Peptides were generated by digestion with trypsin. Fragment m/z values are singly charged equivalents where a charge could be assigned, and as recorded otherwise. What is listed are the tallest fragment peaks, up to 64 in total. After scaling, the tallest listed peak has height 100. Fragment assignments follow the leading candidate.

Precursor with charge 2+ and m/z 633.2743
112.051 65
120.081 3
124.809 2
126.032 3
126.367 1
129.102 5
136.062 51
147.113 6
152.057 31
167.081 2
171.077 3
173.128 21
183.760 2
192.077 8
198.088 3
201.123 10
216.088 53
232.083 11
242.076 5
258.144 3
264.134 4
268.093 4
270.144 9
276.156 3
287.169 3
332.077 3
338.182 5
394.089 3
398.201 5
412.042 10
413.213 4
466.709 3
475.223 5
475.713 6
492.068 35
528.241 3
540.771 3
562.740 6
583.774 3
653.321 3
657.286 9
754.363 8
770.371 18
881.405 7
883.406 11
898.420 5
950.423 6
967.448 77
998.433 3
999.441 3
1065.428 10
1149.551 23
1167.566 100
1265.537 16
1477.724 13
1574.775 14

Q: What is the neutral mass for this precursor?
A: First m/z − 1.00728, then × 2: 1264.534 Da.

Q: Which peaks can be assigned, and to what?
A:
ion	m/z
y1-H2O	129.102
y1	147.113
a2	173.128
b2	201.123
y2-H2O	258.144
b3-H3PO4	270.144
y2	276.156
b4-H3PO4	398.201
y3	413.213
y4	528.241
y9-H3PO4²⁺	540.771
y5	657.286
y6	770.371
y7-NH3	881.405
y7	898.420
y8-H3PO4	967.448
y8	1065.428
precursor	1265.537

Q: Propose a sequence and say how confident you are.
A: SLS[+79.9663]QLEDHEK
ID confidence: high

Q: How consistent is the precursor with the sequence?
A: The calculated m/z is 633.2741, so the error is +0.3 ppm.